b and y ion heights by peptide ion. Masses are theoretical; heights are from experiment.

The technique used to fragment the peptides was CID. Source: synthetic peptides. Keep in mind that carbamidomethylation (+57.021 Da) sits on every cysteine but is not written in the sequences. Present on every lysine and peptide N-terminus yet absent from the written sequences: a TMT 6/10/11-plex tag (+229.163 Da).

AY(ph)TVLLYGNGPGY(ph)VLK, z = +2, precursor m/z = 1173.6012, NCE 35
376.276; 180 (y1) | 489.360; 60 (y2) | 544.237; 30 (b2) | 588.428; 70 (y3) | 645.285; 50 (b3) | 688.844; 20 (y10²⁺) | 744.353; 180 (b4) | 745.386; 60 (y11²⁺) | 801.928; 20 (y12²⁺) | 831.458; 40 (y4) |
851.463; 30 (y13²⁺) | 857.437; 380 (b5) | 888.479; 70 (y5) | 901.986; 20 (y14²⁺) | 970.521; 460 (b6) | 985.532; 170 (y6) | 1023.501; 20 (y15²⁺) | 1042.554; 200 (y7) | 1133.584; 1000 (b7) | 1156.596; 370 (y8) |
1190.606; 50 (b8) | 1213.618; 340 (y9) | 1304.649; 150 (b9) | 1361.670; 100 (b10) | 1376.681; 290 (y10) | 1489.765; 150 (y11) | 1515.745; 10 (b12) | 1602.849; 100 (y12) | 1701.918; 20 (y13) | 1758.774; 20 (b13) |
1802.965; 20 (y14) | 1857.843; 40 (b14) | 1970.927; 50 (b15)

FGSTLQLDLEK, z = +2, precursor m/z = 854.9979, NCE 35
376.276; 740 (y1) | 377.239; 100 (b1) | 505.318; 130 (y2) | 521.292; 20 (b3) | 622.340; 10 (b4) | 638.372; 20 (y9²⁺) | 666.882; 130 (y10²⁺) | 733.429; 1000 (y4) | 735.424; 890 (b5) | 846.513; 1000 (y5) |
863.482; 790 (b6) | 974.572; 610 (y6) | 976.567; 940 (b7) | 1087.656; 40 (y7) | 1204.677; 170 (b9) | 1332.757; 90 (y10) | 1333.720; 650 (b10)

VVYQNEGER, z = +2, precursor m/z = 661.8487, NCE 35
302.638; 50 (y5²⁺) | 304.162; 20 (y2) | 329.239; 500 (b1) | 361.183; 370 (y3) | 428.307; 480 (b2) | 490.226; 100 (y4) | 497.733; 20 (y8²⁺) | 591.370; 330 (b3) | 604.269; 180 (y5) | 719.429; 360 (b4) |
732.327; 110 (y6) | 833.472; 280 (b5) | 895.390; 610 (y7) | 962.514; 620 (b6) | 994.459; 1000 (y8) | 1019.536; 140 (b7) | 1148.578; 520 (b8)

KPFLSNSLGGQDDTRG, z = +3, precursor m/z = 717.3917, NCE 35
294.218; 40 (b1²⁺) | 333.188; 350 (y3) | 416.278; 60 (b3²⁺) | 448.215; 60 (y4) | 459.717; 10 (y9²⁺) | 472.820; 110 (b4²⁺) | 516.336; 70 (b5²⁺) | 560.255; 10 (y11²⁺) | 563.242; 20 (y5) | 573.358; 180 (b6²⁺) |
587.428; 170 (b1) | 603.771; 10 (y12²⁺) | 616.874; 210 (b7²⁺) | 660.313; 10 (y13²⁺) | 673.416; 220 (b8²⁺) | 684.481; 10 (b2) | 691.301; 20 (y6) | 701.927; 60 (b9²⁺) | 730.437; 50 (b10²⁺) | 748.322; 60 (y7) |
782.374; 20 (y15²⁺) | 794.467; 70 (b11²⁺) | 805.344; 250 (y8) | 831.549; 20 (b3) | 851.980; 220 (b12²⁺) | 909.494; 1000 (b13²⁺) | 918.428; 70 (y9) | 944.633; 30 (b4) | 960.017; 20 (b14²⁺) | 1005.460; 50 (y10) |
1031.665; 20 (b5) | 1119.503; 30 (y11) | 1145.708; 20 (b6) | 1206.535; 40 (y12) | 1232.740; 30 (b7) | 1319.619; 10 (y13) | 1563.740; 40 (y15)

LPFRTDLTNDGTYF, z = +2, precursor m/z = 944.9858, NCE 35
329.150; 10 (y2) | 343.254; 80 (b1) | 536.821; 10 (b7²⁺) | 587.375; 20 (b3) | 644.367; 40 (b9²⁺) | 701.880; 1000 (b10²⁺) | 730.391; 50 (b11²⁺) | 743.477; 10 (b4) | 780.915; 210 (b12²⁺) | 844.524; 20 (b5) |
862.446; 320 (b13²⁺) | 930.420; 10 (y8) | 959.551; 140 (b6) | 1072.635; 40 (b7) | 1173.683; 30 (b8) | 1287.726; 20 (b9) | 1402.753; 20 (b10) | 1459.774; 10 (b11) | 1546.717; 180 (y13) | 1560.822; 20 (b12)

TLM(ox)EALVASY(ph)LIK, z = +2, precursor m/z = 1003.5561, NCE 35
331.218; 100 (b1) | 376.276; 960 (y1) | 444.302; 220 (b2) | 489.360; 290 (y2) | 591.337; 90 (b3) | 602.444; 240 (y3) | 720.380; 350 (b4) | 791.417; 440 (b5) | 838.451; 30 (y12²⁺) | 845.474; 260 (y4) |
904.501; 1000 (b6) | 932.506; 740 (y5) | 1003.570; 10 (b7) | 1074.607; 410 (b8) | 1102.611; 830 (y7) | 1161.639; 110 (b9) | 1215.695; 430 (y8) | 1286.732; 490 (y9) | 1404.668; 40 (b10) | 1415.775; 90 (y10) |
1517.752; 140 (b11) | 1562.810; 80 (y11) | 1630.836; 400 (b12) | 1675.894; 70 (y12)

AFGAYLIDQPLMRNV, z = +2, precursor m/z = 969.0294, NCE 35
301.207; 40 (b1) | 388.230; 20 (y3) | 448.276; 50 (b2) | 505.297; 70 (b3) | 519.271; 20 (y4) | 576.334; 150 (b4) | 632.355; 10 (y5) | 681.366; 10 (y11²⁺) | 729.408; 130 (y6) | 739.398; 230 (b5) |
852.482; 410 (b6) | 853.469; 330 (b13²⁺) | 857.466; 1000 (y7) | 910.490; 150 (b14²⁺) | 1080.593; 970 (b8) | 1085.577; 90 (y9) | 1198.661; 80 (y10) | 1208.651; 130 (b9) | 1361.725; 60 (y11) | 1418.788; 20 (b11) |
1432.762; 20 (y12) | 1489.783; 50 (y13) | 1636.852; 60 (y14)

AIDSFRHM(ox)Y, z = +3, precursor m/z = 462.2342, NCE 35
182.081; 40 (y1) | 311.642; 20 (y4²⁺) | 329.117; 140 (y2) | 414.291; 20 (b2) | 428.692; 640 (y6²⁺) | 528.793; 520 (b7²⁺) | 529.318; 1000 (b3) | 602.311; 120 (b8²⁺) | 616.350; 40 (b4) | 622.277; 20 (y4)

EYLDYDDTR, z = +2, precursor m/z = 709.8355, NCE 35
276.167; 490 (y2) | 359.213; 40 (b1) | 391.194; 90 (y3) | 392.659; 10 (y6²⁺) | 506.221; 10 (y4) | 522.276; 40 (b2) | 635.360; 50 (b3) | 669.284; 370 (y5) | 750.387; 480 (b4) | 784.311; 20 (y6) |
897.395; 30 (y7) | 913.450; 50 (b5) | 1028.477; 250 (b6) | 1060.458; 60 (y8) | 1143.504; 1000 (b7) | 1244.552; 30 (b8)

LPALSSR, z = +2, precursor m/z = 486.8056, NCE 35
175.119; 60 (y1) | 231.637; 30 (y4²⁺) | 262.151; 10 (y2) | 315.682; 250 (y6²⁺) | 343.254; 460 (b1) | 349.183; 10 (y3) | 462.267; 30 (y4) | 511.344; 90 (b3) | 533.304; 10 (y5) | 624.428; 180 (b4) |
630.357; 1000 (y6) | 711.460; 120 (b5) | 798.492; 80 (b6)

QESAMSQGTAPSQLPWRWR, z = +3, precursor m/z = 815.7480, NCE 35
358.229; 235 (b1) | 361.198; 118 (y2) | 400.719; 147 (y5²⁺) | 457.261; 147 (y6²⁺) | 487.271; 441 (b2) | 517.299; 118 (y3) | 564.807; 59 (y8²⁺) | 574.303; 265 (b3) | 613.333; 441 (y9²⁺) | 645.341; 676 (b4) |
648.852; 206 (y10²⁺) | 699.375; 147 (y11²⁺) | 703.379; 88 (y4) | 727.886; 294 (y12²⁺) | 776.381; 706 (b5) | 791.916; 177 (y13²⁺) | 800.431; 853 (y5) | 835.432; 118 (y14²⁺) | 863.413; 235 (b6) | 900.952; 177 (y15²⁺) |
913.516; 118 (y6) | 936.470; 294 (y16²⁺) | 979.986; 1000 (y17²⁺) | 991.472; 177 (b7) | 1041.574; 59 (y7) | 1043.023; 471 (b17²⁺) | 1044.508; 500 (y18²⁺) | 1048.493; 177 (b8) | 1128.606; 177 (y8) | 1136.062; 882 (b18²⁺) |
1149.541; 206 (b9) | 1220.578; 382 (b10) | 1225.659; 206 (y9) | 1296.696; 29 (y10) | 1532.721; 59 (b13) | 1645.805; 59 (b14)

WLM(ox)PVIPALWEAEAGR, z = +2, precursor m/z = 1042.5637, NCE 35
303.178; 30 (y3) | 416.250; 290 (b1) | 501.754; 60 (y9²⁺) | 503.257; 90 (y5) | 529.334; 400 (b2) | 632.300; 30 (y6) | 676.369; 300 (b3) | 773.422; 20 (b4) | 818.379; 50 (y7) | 872.490; 100 (b5) |
931.463; 40 (y8) | 985.574; 240 (b6) | 1002.500; 30 (y9) | 1082.627; 20 (b7) | 1099.553; 650 (y10) | 1153.664; 30 (b8) | 1212.637; 150 (y11) | 1266.748; 40 (b9) | 1311.706; 40 (y12) | 1408.758; 1000 (y13) |
1452.828; 20 (b10) | 1555.794; 110 (y14) | 1581.870; 30 (b11) | 1668.878; 70 (y15) | 1781.950; 30 (b13) | 1910.008; 10 (b15)

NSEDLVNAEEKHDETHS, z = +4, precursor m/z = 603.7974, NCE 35
243.109; 23 (y2) | 344.156; 69 (y3) | 361.519; 23 (y7³⁺) | 363.146; 34 (y6²⁺) | 404.533; 34 (y8³⁺) | 431.245; 34 (b2) | 447.548; 34 (y9³⁺) | 471.227; 57 (y10³⁺) | 473.199; 46 (y4) | 509.241; 23 (y11³⁺) |
542.264; 379 (y12³⁺) | 560.288; 92 (b3) | 579.958; 230 (y13³⁺) | 588.226; 241 (y5) | 618.301; 46 (y14³⁺) | 647.330; 126 (b13³⁺) | 670.818; 241 (y9²⁺) | 675.315; 689 (b4) | 690.344; 310 (b14³⁺) | 706.336; 402 (y10²⁺) |
724.027; 230 (b15³⁺) | 725.285; 69 (y6) | 763.358; 1000 (y11²⁺) | 769.713; 80 (b16³⁺) | 788.399; 851 (b5) | 812.892; 230 (y12²⁺) | 844.449; 57 (b11²⁺) | 869.434; 46 (y13²⁺) | 887.467; 207 (b6) | 926.947; 34 (y14²⁺) |
1001.510; 23 (b7)

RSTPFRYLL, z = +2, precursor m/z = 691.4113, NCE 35
386.271; 118 (b1) | 404.739; 59 (y6²⁺) | 455.263; 20 (y7²⁺) | 473.303; 39 (b2) | 487.790; 412 (b6²⁺) | 564.350; 20 (y4) | 569.322; 137 (b7²⁺) | 574.351; 59 (b3) | 625.864; 1000 (b8²⁺) | 671.404; 39 (b4) |
808.472; 98 (y6) | 818.472; 39 (b5) | 909.519; 118 (y7) | 996.551; 333 (y8)